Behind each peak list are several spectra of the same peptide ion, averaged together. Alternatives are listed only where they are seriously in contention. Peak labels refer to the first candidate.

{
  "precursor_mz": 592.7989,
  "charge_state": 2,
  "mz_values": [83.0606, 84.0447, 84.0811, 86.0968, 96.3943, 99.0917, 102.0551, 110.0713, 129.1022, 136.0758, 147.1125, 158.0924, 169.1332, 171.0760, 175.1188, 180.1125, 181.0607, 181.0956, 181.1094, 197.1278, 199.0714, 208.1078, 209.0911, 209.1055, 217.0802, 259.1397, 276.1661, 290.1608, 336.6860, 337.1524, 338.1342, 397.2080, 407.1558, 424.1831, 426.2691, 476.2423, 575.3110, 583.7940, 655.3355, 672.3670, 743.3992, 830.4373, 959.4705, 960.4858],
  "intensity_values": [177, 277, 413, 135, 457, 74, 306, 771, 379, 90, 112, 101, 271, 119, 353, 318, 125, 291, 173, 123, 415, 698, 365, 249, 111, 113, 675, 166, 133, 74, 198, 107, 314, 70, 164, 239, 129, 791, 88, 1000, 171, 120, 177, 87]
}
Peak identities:
| m/z | ion |
|---|---|
| 175.1188 | y1 +R |
| 276.1661 | y2 +T |
| 476.2423 | y4 +AE |
| 575.3110 | y5 +V |
| 672.3670 | y6 +P |
| 336.6860 | y6²⁺ |
| 743.3992 | y7 +A |
| 830.4373 | y8 +S |
| 959.4705 | y9 +E |
| 158.0924 | y1-NH3 |
| 259.1397 | y2-NH3 |
| 655.3355 | y6-NH3 |
| 208.1078 | b2-H2O |
| 209.0911 | b2-NH3 |
| 337.1524 | b3-H2O |
| 338.1342 | b3-NH3 |
| 424.1831 | b4-H2O |
| 583.7940 | parent-H2O²⁺ |
| 169.1332 | internal-PV-CO |
| 197.1278 | internal-PV |
| 199.0714 | internal-ES-H2O |
| 217.0802 | internal-ES |
| 397.2080 | internal-PVAE |
| 84.0447 | Imm-E-H2O |
| 102.0551 | Imm-E |
| 960.4858 | y9 M+1 |
Peptide: QPESAPVAETR, 99%
Intensity explained: 61%
Bond coverage: 8 of 10
Order not fixed by the main ion series: Q1-P2, A8-E9

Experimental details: The sample was sourced from Escherichia coli. Which fragmentation method? HCD.